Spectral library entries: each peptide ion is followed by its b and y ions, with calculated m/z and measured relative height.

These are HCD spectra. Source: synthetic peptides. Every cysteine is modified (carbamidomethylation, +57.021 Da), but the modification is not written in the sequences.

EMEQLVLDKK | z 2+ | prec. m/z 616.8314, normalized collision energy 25
> [147.113,52.0] = y1
> [261.090,10.0] = b2
> [275.208,100.0] = y2
> [390.133,8.0] = b3
> [390.235,27.0] = y3
> [486.790,33.0] = y8++
> [503.319,63.0] = y4
> [518.192,6.0] = b4
> [552.310,41.0] = y9++
> [602.387,59.0] = y5
> [715.471,49.0] = y6
> [730.344,10.0] = b6
> [843.530,30.0] = y7
> [958.455,8.0] = b8
> [972.572,46.0] = y8

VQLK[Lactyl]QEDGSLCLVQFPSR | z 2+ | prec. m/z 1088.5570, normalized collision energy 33
> [175.119,27.9] = y1
> [228.134,100.0] = b2
> [262.151,5.5] = y2
> [341.218,34.7] = b3
> [359.204,91.0] = y3
> [506.272,54.5] = y4
> [541.334,13.0] = b4
> [634.331,59.8] = y5
> [669.393,2.9] = b5
> [733.399,36.6] = y6
> [798.436,2.6] = b6
> [846.483,22.1] = y7
> [970.484,3.6] = b8
> [1263.651,19.1] = y11

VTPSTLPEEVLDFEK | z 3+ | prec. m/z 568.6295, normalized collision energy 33
> [147.113,22.7] = y1
> [201.123,9.5] = b2
> [298.176,26.2] = b3
> [326.171,2.4] = y5++
> [385.208,9.9] = b4
> [423.224,19.0] = y3
> [486.256,6.1] = b5
> [538.251,54.2] = y4
> [599.340,2.3] = b6
> [651.335,100.0] = y5
> [750.403,66.3] = y6
> [1053.546,3.4] = b10

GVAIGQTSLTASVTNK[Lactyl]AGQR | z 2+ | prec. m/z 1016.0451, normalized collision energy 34
> [157.097,21.4] = b2
> [175.119,22.0] = y1
> [228.134,69.5] = b3
> [341.218,8.3] = b4
> [360.199,19.8] = y3
> [431.236,20.1] = y4
> [627.346,5.0] = b7
> [631.352,16.5] = y5
> [745.395,15.3] = y6
> [846.443,48.9] = y7
> [945.511,25.1] = y8
> [1032.543,69.7] = y9
> [1103.580,68.6] = y10
> [1204.628,100.0] = y11
> [1317.712,40.2] = y12
> [1404.744,65.2] = y13
> [1505.792,51.0] = y14
> [1633.850,9.0] = y15
> [1690.872,47.5] = y16

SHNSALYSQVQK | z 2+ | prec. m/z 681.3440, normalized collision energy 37
> [147.113,8.0] = y1
> [225.098,100.0] = b2
> [275.171,13.0] = y2
> [339.141,16.0] = b3
> [374.240,11.0] = y3
> [426.173,7.0] = b4
> [497.210,12.0] = b5
> [502.298,4.0] = y4
> [589.330,13.0] = y5
> [610.294,18.0] = b6
> [637.828,2.0] = y11++
> [752.394,9.0] = y6
> [773.358,8.0] = b7
> [860.390,3.0] = b8
> [865.478,5.0] = y7
> [936.515,4.0] = y8
> [988.448,3.0] = b9
> [1023.547,6.0] = y9
> [1087.517,1.0] = b10
> [1137.590,8.0] = y10

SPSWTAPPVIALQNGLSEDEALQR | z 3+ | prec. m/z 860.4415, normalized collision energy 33
> [175.119,74.9] = y1
> [185.092,11.9] = b2
> [272.124,10.2] = b3
> [303.178,17.6] = y2
> [416.262,13.0] = y3
> [487.299,19.9] = y4
> [559.251,10.3] = b5
> [616.341,38.7] = y5
> [630.288,26.0] = b6
> [680.329,18.6] = y12++
> [727.341,9.4] = b7
> [731.368,26.5] = y6
> [860.411,50.7] = y7
> [923.462,71.1] = b9
> [947.443,100.0] = y8
> [975.518,6.5] = y18++
> [1036.546,24.3] = b10
> [1060.527,23.4] = y9
> [1107.583,24.1] = b11
> [1117.548,55.6] = y10
> [1231.591,60.9] = y11
> [1359.650,22.4] = y12
> [1472.734,18.7] = y13

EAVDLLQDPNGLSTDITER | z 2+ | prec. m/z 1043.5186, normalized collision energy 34
> [175.119,9.5] = y1
> [201.087,9.1] = b2
> [300.155,2.4] = b3
> [304.162,1.8] = y2
> [405.209,6.6] = y3
> [415.182,9.3] = b4
> [518.293,13.8] = y4
> [528.266,9.1] = b5
> [601.804,1.7] = y11++
> [633.320,3.5] = y5
> [641.350,3.3] = b6
> [734.368,4.0] = y6
> [821.400,12.8] = y7
> [934.484,3.1] = y8
> [991.505,7.9] = y9
> [1105.548,3.0] = y10
> [1202.601,100.0] = y11
> [1317.628,20.3] = y12
> [1445.687,12.7] = y13
> [1558.771,10.7] = y14
> [1671.855,1.6] = y15
> [1786.882,1.0] = y16

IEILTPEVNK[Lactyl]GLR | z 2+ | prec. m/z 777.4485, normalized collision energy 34
> [175.119,21.9] = y1
> [243.134,58.9] = b2
> [288.203,5.4] = y2
> [345.224,4.9] = y3
> [356.218,24.1] = b3
> [469.302,2.5] = b4
> [492.777,6.3] = y8++
> [543.301,4.6] = y9++
> [545.341,1.8] = y4
> [570.350,2.0] = b5
> [659.383,4.4] = y5
> [758.452,8.3] = y6
> [887.495,5.3] = y7
> [984.547,100.0] = y8
> [1085.595,32.2] = y9
> [1198.679,18.7] = y10
> [1311.763,4.9] = y11

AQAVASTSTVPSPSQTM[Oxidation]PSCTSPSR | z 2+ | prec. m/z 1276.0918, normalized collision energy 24
> [175.119,1.0] = y1
> [200.103,2.0] = b2
> [271.140,5.0] = b3
> [359.204,8.0] = y3
> [370.208,5.0] = b4
> [441.246,5.0] = b5
> [446.236,5.0] = y4
> [528.278,3.0] = b6
> [547.283,3.0] = y5
> [629.325,5.0] = b7
> [707.314,1.0] = y6
> [716.357,4.0] = b8
> [817.405,7.0] = b9
> [818.359,4.0] = y15++
> [891.399,18.0] = y8
> [916.473,20.0] = b10
> [1038.434,3.0] = y9
> [1055.973,1.0] = y20++
> [1091.491,2.0] = y21++
> [1100.558,2.0] = b12
> [1139.482,3.0] = y10
> [1451.625,10.0] = y13
> [1538.657,2.0] = y14
> [1635.710,100.0] = y15
> [1660.785,3.0] = b17
> [1734.779,7.0] = y16
> [1835.826,3.0] = y17
> [1922.858,3.0] = y18

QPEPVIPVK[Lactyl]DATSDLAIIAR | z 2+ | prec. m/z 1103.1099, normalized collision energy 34
> [175.119,12.4] = y1
> [226.119,8.1] = b2
> [246.156,3.0] = y2
> [355.161,9.8] = b3
> [359.240,3.0] = y3
> [543.361,3.4] = y5
> [656.445,20.8] = y6
> [664.366,3.4] = b6
> [771.430,6.3] = y14++
> [858.504,3.2] = y8
> [926.033,2.6] = y17++
> [959.552,3.6] = y9
> [1030.589,18.1] = y10
> [1145.616,10.2] = y11
> [1345.732,12.3] = y12
> [1444.801,2.9] = y13
> [1541.853,100.0] = y14
> [1549.774,7.3] = b14
> [1654.937,10.5] = y15
> [1851.059,11.4] = y17

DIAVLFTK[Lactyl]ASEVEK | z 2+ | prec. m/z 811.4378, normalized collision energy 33
> [147.113,17.1] = y1
> [229.118,70.0] = b2
> [276.155,11.7] = y2
> [300.155,100.0] = b3
> [375.224,7.3] = y3
> [399.224,29.4] = b4
> [482.253,1.9] = y8++
> [504.266,4.5] = y4
> [512.308,6.2] = b5
> [555.787,1.9] = y9++
> [591.298,15.6] = y5
> [662.336,18.6] = y6
> [862.452,13.1] = y7
> [963.499,21.4] = y8
> [1110.568,22.2] = y9
> [1223.652,13.7] = y10
> [1322.720,2.6] = y11

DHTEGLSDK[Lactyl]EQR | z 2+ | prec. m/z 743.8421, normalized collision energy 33
> [175.119,63.5] = y1
> [253.093,100.0] = b2
> [303.178,16.2] = y2
> [354.141,16.7] = b3
> [632.336,17.6] = y4
> [686.329,12.3] = y11++
> [834.395,22.9] = y6
> [1004.501,28.4] = y8
> [1055.464,20.9] = b9
> [1133.543,29.9] = y9
> [1184.507,7.8] = b10
> [1234.591,53.7] = y10

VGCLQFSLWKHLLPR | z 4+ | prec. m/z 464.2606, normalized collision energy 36
> [157.097,6.0] = b2
> [175.119,25.0] = y1
> [272.172,41.0] = y2
> [317.128,28.0] = b3
> [318.203,23.0] = y5++
> [382.250,6.0] = y6++
> [385.256,27.0] = y3
> [475.290,17.0] = y7++
> [498.340,50.0] = y4
> [575.348,18.0] = y9++
> [635.399,100.0] = y5
> [648.882,21.0] = y10++
> [712.912,6.0] = y11++
> [763.494,50.0] = y6
> [949.573,32.0] = y7
> [1062.657,7.0] = y8
> [1149.689,13.0] = y9
> [1296.758,4.0] = y10